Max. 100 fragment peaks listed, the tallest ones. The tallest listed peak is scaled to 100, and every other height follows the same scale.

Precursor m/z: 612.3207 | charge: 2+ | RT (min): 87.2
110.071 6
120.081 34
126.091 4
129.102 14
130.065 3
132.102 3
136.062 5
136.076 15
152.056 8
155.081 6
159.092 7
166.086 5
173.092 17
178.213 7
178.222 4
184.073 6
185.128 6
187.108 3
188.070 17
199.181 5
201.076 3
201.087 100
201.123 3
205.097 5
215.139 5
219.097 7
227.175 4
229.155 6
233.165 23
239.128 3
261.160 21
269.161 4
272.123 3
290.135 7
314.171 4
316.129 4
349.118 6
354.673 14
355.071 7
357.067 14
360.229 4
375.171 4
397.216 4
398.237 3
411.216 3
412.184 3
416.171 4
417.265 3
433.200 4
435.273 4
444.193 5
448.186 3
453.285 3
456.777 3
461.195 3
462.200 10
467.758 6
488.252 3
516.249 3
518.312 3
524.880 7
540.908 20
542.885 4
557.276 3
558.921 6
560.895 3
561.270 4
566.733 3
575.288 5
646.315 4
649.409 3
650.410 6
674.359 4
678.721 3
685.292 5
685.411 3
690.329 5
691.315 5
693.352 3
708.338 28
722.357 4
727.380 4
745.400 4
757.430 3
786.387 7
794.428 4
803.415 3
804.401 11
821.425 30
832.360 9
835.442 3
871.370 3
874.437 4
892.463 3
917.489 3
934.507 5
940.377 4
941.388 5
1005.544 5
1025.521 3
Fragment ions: 219.097: y2 +EA, 290.135: y3 +A, 261.160: b2 +FL, 360.229: b3 +V, 708.338: b6 +SNM[Oxidation], 821.425: b7 +L, 934.507: b8 +L, 1005.544: b9 +A, 201.087: y2-H2O, 272.123: y3-H2O, 690.329: b6-H2O, 691.315: b6-NH3, 803.415: b7-H2O, 804.401: b7-NH3, 917.489: b8-NH3, 233.165: a2, 314.171: int. LAE, 349.118: int. SNM[Oxidation], 375.171: int. NM[Oxidation]L, 448.186: int. VSNM[Oxidation], 462.200: int. SNM[Oxidation]L, 488.252: int. NM[Oxidation]LL, 120.081: immonium F
ID: FLVSNM[Oxidation]LLAEA
Confidence in the match: almost certain
Precursor error: +0.1 ppm; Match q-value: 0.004; Protein match: Phosphoinositide-3-kinase-interacting protein 1 (PIK3IP1, Q96FE7); Location: 9-19; Species: Homo sapiens; Measured neutral mass: 1222.627 Da; Residues whose order the peaks leave open: F1-L2, S4-M6, E10-A11

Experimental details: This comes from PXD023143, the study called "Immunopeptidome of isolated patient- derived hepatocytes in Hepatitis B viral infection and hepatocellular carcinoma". Sample: Homo sapiens. These are peptides measured without any protease digest. Instrument and fragmentation method: Orbitrap Fusion Lumos, HCD.